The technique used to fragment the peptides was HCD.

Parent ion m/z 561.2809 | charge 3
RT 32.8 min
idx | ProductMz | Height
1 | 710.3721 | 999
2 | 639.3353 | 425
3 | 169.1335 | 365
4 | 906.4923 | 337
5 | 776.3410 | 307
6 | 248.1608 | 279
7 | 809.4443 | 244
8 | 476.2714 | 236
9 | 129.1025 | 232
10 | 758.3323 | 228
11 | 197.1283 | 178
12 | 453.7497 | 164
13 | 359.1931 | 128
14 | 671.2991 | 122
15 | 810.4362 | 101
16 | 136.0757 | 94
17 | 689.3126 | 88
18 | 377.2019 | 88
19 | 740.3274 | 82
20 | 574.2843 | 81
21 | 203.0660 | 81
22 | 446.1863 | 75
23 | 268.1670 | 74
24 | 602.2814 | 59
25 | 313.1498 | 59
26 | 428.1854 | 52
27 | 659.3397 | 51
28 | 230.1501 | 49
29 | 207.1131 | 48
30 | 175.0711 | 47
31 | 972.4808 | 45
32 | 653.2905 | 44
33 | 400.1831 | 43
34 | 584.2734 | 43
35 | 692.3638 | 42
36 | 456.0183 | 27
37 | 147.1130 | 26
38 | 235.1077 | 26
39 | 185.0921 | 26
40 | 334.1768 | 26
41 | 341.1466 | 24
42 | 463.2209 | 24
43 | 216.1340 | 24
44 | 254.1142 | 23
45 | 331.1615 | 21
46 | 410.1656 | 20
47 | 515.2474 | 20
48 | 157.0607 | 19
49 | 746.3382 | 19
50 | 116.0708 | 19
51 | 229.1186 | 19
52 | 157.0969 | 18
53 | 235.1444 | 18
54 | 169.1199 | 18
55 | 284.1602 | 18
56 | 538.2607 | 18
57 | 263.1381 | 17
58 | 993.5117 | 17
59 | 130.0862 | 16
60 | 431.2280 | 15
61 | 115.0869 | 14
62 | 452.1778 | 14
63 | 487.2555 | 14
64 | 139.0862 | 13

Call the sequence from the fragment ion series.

The precursor appears at m/z 561.2809 with charge 3+; its neutral mass is 1680.821 Da.

The y ions, taken from the C-terminus, build up from water plus a proton (19.018):
y1 147.1130: +128.0952 = K
y2 248.1608: +101.0478 = T
y3 377.2019: +129.0411 = E
y4 476.2714: +99.0695 = V
y5 639.3353: +163.0639 = Y
y6 710.3721: +71.0368 = A
y7 809.4443: +99.0722 = V
y8 906.4923: +97.0480 = P
Intact peptide (MH+) less the final y ion: 775.34 = a stretch that the mass alone does not identify

b series, read from the N-terminus, beginning at a proton (1.007):
b2 203.0660: +202.0587 = a gap consistent with A + M, or D + S
b3 331.1615: +128.0955 = K
b5 515.2474: +184.0859 = a gap consistent with P + S
b6 602.2814: +87.0340 = S
b7 689.3126: +87.0312 = S
b8 776.3410: +87.0284 = S

What the steps support is [gap 202.0587]K[gap 184.0859]SSSPVAYVETK; they leave the rest open.

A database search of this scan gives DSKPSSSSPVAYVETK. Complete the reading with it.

The gap of 202.0587 is DS, calculated 202.059.
The gap of 184.0859 is PS, calculated 184.085.
The whole peptide comes to 1680.821 Da, against 1680.821 measured.

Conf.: 99%
Explained peaks:
| m/z | ion |
|---|---|
| 116.0708 | y2-17^2 |
| 129.1025 | y1-18 |
| 130.0862 | y1-17 |
| 136.0757 | immonium Y |
| 147.1130 | y1 |
| 157.0969 | internal-PS-28 |
| 169.1335 | internal-PV-28 |
| 175.0711 | a2 |
| 185.0921 | internal-PS |
| 197.1283 | internal-PV |
| 203.0660 | b2 |
| 207.1131 | internal-AY-28 |
| 216.1340 | internal-SK |
| 229.1186 | internal-VE |
| 230.1501 | y2-18 |
| 235.1077 | internal-AY |
| 235.1444 | internal-YV-28 |
| 248.1608 | y2 |
| 263.1381 | internal-YV |
| 268.1670 | internal-PVA |
| 284.1602 | internal-SPV |
| 313.1498 | b3-18 |
| 331.1615 | b3 |
| 334.1768 | internal-VAY |
| 359.1931 | y3-18 |
| 377.2019 | y3 |
| 431.2280 | internal-PVAY |
| 446.1863 | internal-PSSSS |
| 453.7497 | y8^2 |
| 463.2209 | internal-AYVE |
| 476.2714 | y4 |
| 515.2474 | b5 |
| 574.2843 | a6 |
| 584.2734 | b6-18 |
| 602.2814 | b6 |
| 639.3353 | y5 |
| 659.3397 | internal-PVAYVE |
| 671.2991 | b7-18 |
| 689.3126 | b7 |
| 692.3638 | y6-18 |
| 710.3721 | y6 |
| 758.3323 | b8-18 |
| 776.3410 | b8 |
| 809.4443 | y7 |
| 906.4923 | y8 |